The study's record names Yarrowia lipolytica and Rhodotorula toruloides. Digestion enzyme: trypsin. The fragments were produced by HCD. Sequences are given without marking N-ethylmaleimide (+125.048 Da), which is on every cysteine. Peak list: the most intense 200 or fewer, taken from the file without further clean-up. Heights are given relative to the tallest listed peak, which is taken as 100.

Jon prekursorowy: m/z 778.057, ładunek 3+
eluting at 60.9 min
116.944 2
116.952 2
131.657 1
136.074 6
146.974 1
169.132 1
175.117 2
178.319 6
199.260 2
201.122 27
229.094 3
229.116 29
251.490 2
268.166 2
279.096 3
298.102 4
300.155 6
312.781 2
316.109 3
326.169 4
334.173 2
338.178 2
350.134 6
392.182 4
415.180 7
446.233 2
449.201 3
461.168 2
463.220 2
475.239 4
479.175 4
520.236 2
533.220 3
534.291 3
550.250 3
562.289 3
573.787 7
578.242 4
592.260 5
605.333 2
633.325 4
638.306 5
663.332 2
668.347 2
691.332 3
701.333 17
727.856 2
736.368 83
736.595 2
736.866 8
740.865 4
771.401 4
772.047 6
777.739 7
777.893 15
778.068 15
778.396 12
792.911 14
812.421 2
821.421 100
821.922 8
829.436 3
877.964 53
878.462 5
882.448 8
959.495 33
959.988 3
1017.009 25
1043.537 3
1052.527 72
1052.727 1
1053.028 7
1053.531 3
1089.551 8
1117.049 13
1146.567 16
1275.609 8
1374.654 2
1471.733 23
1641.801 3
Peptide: VQ[Deamidated]ADYLGLPVEGPYKPEHYR - 99%
Modified residues: deamidation on Q2 | Formula: C108H158N26O32 | Share of listed intensity explained: 83% | Cleavages seen: 16 of 19 | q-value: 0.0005 | Precursor neutral mass: 2331.149 Da | Order taken from the database: P9-V10, P13-Y14, P16-E17
Identified fragments: 136.074 = immonium Y | 175.117 = y1 | 201.122 = a2 | 229.116 = b2 | 268.166 = int GLP | 279.096 = int DY | 300.155 = b3 | 326.169 = int PVE | 334.173 = int YLG | 338.178 = y2 | 350.134 = int ADY | 392.182 = int DYL | 415.180 = b4 | 449.201 = int DYLG | 463.220 = int ADYL | 475.239 = y3 | 479.175 = int Q[Deamidated]ADY | 550.250 = a5 | 573.787 = y9++ | 578.242 = b5 | 638.306 = y10++ | 663.332 = a6 | 691.332 = b6 | 701.333 = y5 | 727.856 = y12-NH3++ | 736.368 = y12++ | 736.866 = y12++ 13C | 772.047 = precursor-H2O+++ | 792.911 = y13++ | 812.421 = y14-H2O++ | 821.421 = y14++ | 821.922 = y14++ 13C | 829.436 = y6 | 877.964 = y15++ | 878.462 = y15++ 13C | 959.495 = y16++ | 959.988 = y16++ 13C | 1017.009 = y17++ | 1052.527 = y18++ | 1053.028 = y18++ 13C | 1053.531 = y18++ 13C2 | 1089.551 = y8 | 1117.049 = y19++ | 1146.567 = y9 | 1275.609 = y10 | 1471.733 = y12